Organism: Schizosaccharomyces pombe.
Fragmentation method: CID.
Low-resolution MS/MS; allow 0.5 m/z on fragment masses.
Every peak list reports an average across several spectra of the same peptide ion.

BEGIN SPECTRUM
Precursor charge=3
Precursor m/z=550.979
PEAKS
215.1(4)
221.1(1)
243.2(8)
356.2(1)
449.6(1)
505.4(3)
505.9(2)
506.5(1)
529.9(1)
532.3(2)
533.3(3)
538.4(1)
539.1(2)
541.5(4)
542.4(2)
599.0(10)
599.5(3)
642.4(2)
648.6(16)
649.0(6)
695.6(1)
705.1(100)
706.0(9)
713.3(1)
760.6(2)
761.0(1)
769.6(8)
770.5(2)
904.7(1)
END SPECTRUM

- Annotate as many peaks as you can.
  y10^2+ 541.5; y11^2+ 599.0; y12^2+ 648.6; y13^2+ 705.1; y14^2+ 769.6; b2 243.2; y14-18^2+ 760.6; a2 215.1

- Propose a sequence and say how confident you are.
  LELVDAIALAHPFNK (0.99)